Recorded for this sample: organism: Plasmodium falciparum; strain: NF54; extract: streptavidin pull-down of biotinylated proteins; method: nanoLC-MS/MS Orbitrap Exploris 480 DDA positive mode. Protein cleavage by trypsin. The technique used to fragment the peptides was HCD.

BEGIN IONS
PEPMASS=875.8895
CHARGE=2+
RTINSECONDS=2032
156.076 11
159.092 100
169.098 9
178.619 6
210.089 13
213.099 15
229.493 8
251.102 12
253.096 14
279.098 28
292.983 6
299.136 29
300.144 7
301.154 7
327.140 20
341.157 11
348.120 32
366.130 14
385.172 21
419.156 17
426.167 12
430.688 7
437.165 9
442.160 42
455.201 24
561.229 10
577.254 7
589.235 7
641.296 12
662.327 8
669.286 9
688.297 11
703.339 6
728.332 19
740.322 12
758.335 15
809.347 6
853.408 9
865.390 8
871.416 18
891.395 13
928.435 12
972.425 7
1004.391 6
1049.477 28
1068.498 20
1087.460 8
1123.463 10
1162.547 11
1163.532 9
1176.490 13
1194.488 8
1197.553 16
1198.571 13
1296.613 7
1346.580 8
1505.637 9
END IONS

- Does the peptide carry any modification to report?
  Nope.

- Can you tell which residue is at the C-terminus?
  Histidine, symbol H.

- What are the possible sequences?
  #1 YYDFLSAYSSVNQGH | 99%

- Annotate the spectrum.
  442.160 b3+ | 299.136 a2+ | 1049.477 y10+ | 455.201 y4+ | 728.332 y7+ | 213.099 y2+ | 891.395 y8+ | 426.167 internal YDF | 641.296 y6+ | 1162.547 y11+ | 341.157 y3+ | 156.076 y1+ | 589.235 b4+

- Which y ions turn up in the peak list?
  y1, y2, y3, y4, y6, y7, y8, y10 and y11.

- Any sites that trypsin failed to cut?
  None.

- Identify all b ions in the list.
  b3 and b4.

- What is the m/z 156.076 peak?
  The peak at m/z 156.076 is the ion y1+, which here means the last residue (H), charge 1+.